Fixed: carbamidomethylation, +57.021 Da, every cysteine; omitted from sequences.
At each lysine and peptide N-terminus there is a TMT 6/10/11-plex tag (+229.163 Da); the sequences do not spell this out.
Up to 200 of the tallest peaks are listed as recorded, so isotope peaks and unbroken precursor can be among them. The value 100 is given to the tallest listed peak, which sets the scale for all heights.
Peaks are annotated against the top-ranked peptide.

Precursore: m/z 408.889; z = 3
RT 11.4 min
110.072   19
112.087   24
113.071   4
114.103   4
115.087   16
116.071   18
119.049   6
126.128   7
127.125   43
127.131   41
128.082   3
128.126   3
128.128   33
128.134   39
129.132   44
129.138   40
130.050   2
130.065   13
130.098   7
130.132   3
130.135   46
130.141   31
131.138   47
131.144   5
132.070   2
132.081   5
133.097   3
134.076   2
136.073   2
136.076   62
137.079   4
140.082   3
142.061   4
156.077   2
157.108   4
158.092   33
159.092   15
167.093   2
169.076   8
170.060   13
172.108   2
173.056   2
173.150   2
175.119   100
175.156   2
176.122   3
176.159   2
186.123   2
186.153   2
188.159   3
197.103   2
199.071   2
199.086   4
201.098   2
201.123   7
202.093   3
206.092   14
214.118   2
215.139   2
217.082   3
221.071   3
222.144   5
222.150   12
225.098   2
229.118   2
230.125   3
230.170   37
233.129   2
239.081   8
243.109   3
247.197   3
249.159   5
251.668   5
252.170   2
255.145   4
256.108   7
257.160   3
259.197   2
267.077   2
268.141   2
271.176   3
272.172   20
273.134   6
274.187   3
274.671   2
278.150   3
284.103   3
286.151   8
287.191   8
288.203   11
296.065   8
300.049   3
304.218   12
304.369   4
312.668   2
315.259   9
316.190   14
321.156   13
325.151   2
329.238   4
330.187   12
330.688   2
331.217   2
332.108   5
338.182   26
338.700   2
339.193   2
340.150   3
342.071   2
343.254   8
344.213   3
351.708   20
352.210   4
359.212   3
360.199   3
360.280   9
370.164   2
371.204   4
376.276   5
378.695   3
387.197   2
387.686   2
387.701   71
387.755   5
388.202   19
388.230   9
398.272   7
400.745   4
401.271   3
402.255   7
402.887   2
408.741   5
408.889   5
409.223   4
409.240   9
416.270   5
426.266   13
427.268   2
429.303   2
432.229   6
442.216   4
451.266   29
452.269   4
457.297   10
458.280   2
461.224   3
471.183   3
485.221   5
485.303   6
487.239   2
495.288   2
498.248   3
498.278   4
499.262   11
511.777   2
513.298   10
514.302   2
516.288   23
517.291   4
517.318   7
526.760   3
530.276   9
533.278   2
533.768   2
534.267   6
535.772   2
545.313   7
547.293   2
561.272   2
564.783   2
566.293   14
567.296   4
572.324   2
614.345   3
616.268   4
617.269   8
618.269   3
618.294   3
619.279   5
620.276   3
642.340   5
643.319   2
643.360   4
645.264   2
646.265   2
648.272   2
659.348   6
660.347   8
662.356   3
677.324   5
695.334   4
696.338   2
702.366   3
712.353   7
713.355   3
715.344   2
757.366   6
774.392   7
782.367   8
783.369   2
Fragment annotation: 112.087: immonium R-NH3 | 126.128: reporter | 127.125: reporter | 127.131: reporter | 128.126: reporter | 128.128: reporter | 128.134: reporter | 129.132: reporter | 129.138: reporter | 130.132: reporter | 130.135: reporter | 130.141: reporter | 131.138: reporter | 131.144: reporter | 136.076: immonium Y | 137.079: immonium Y iso1 | 157.108: y1-H2O | 158.092: y1-NH3 | 175.119: y1 | 176.122: y1 iso1 | 199.071: internal SE-H2O | 201.123: internal DI-CO | 217.082: internal SE | 222.150: b2++ | 229.118: internal DI | 230.170: whole tag | 259.197: a1 | 287.191: b1 | 321.156: y2-NH3 | 330.187: b4++ | 330.688: b4++ iso1 | 332.108: internal SED | 338.182: y2 | 378.695: b5-H2O++ | 387.701: b5++ | 388.202: b5++ iso1 | 402.887: p-H2O+++ | 408.889: p+++ | 409.223: p+++ iso1 | 426.266: b2-NH3 | 427.268: b2-NH3 iso1 | 451.266: y3 | 452.269: y3 iso1 | 461.224: y7-NH3++ | 513.298: b3-NH3 | 514.302: b3-NH3 iso1 | 566.293: y4 | 567.296: y4 iso1 | 642.340: b4-NH3 | 677.324: y5-H2O | 695.334: y5 | 696.338: y5 iso1 | 757.366: b5-NH3 | 774.392: b5 | 782.367: y6 | 783.369: y6 iso1
Candidates: {"GRSEDIYR": 0.99}
Mods: only the fixed ones; Backbone bonds with an ion: 7 of 7; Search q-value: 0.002; Source protein: UDP-glucose:glycoprotein glucosyltransferase 1 (UGGT1, Q9NYU2); Residues: 1170-1177; Species: Homo sapiens; Neutral mass: 1223.645 Da; Order not shown by the fragments: none

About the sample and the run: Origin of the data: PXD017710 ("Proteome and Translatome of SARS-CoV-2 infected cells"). The specimen is from Homo sapiens. The sample: run type: fraction series; material: cells; fraction: 2. The peptides result from digestion with trypsin. Mass spectrometer Q Exactive HF, fragmentation HCD.